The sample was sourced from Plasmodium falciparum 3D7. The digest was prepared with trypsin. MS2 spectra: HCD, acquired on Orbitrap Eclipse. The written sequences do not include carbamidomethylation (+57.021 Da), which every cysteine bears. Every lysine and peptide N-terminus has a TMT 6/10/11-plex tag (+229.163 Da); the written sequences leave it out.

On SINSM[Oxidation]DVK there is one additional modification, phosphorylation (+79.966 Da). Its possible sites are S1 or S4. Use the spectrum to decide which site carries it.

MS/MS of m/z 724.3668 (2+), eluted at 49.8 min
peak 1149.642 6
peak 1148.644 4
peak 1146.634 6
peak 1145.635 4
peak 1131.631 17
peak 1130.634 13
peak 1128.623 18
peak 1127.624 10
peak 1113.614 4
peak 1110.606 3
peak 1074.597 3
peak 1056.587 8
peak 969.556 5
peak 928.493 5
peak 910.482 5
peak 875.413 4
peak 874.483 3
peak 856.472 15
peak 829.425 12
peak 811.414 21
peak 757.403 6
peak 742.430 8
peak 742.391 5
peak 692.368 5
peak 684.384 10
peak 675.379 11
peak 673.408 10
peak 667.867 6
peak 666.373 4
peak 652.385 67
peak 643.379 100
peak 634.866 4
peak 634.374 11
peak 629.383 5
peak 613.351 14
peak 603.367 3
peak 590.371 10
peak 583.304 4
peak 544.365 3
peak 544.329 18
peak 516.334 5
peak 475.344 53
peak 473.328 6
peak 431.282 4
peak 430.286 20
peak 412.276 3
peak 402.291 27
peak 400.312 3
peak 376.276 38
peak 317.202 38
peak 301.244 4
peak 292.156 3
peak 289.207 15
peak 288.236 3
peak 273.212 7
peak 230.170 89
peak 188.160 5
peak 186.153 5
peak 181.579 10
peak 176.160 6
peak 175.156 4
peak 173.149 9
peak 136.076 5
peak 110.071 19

For b(1) at 317.202, b(2) at 430.286 and b(3) at 544.329, S4 gives a match and placement on S1 gives none. With the modification at S4, the peptide reads SINS[Phospho]M[Oxidation]DVK.

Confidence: 99%
Fragment annotation: y(1) 376.276 | y(2) 475.344 | y(3) 590.371 | b(1) 317.202 | b(2) 430.286 | b(3) 544.329 | y(4)-CH4SO 673.408 | b(2)-H2O 412.276 | b(4)-H3PO4 613.351 | b(6)-H3PO4 875.413 | a(1) 289.207 | a(2) 402.291 | a(3) 516.334 | p-H3PO4 2+ 675.379 | p-CH4SO 2+ 692.368 | tag ion 230.170